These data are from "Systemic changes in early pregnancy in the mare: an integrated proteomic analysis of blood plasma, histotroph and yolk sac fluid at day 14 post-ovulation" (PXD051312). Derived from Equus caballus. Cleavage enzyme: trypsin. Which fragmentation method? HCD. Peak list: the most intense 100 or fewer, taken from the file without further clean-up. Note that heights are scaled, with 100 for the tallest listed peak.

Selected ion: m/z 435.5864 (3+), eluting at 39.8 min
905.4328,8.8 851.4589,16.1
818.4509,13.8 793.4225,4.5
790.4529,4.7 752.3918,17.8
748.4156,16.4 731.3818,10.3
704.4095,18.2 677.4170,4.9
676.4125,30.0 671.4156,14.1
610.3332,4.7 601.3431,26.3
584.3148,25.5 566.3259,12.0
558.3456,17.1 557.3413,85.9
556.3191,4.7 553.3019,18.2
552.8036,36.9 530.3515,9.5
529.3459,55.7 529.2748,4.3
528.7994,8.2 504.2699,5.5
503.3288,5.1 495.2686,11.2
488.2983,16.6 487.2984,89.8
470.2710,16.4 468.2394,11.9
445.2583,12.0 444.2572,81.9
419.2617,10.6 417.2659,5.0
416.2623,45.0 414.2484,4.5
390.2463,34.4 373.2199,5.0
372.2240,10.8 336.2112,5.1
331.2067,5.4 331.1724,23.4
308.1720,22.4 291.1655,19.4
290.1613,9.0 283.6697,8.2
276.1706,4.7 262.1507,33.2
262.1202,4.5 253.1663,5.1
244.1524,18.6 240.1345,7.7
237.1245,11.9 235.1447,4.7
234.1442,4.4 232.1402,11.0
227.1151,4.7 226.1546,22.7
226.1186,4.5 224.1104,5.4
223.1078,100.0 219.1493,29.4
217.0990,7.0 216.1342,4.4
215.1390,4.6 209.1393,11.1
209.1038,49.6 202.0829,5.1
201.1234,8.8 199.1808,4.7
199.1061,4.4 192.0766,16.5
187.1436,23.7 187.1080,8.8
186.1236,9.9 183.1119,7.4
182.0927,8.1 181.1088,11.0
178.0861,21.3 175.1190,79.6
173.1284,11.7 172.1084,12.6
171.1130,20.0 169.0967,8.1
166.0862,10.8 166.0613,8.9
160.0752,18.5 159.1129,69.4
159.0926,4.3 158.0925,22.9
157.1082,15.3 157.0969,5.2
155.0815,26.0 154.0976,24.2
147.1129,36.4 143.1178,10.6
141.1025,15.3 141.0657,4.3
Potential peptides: {"RSSLLFNPKSR": "99%"}
Molecular formula: C57H97N19O16
Cleavages seen: 8 of 10
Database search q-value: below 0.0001
Organism: Equus caballus
Identified fragments:
y4 487.2984
b5 557.3413
b4 444.2572
y1 175.1190
a5 529.3459
a4 416.2623
y3 390.2463
y2 262.1507
a6 676.4125
y5 601.3431
y5-NH3 584.3148
b3 331.1724
y1-NH3 158.0925
y4++ 244.1524
b6 704.4095
b5 iso1 558.3456
y4 iso1 488.2983
y4-NH3 470.2710
y6 748.4156
y1-H2O 157.1082
b7 818.4509
b4 iso1 445.2583
y6-NH3 731.3818
a5 iso1 530.3515
y3-NH3 373.2199
a4 iso1 417.2659
a6 iso1 677.4170
a7 790.4529
b2-NH3 227.1151
y4-H2O++ 235.1447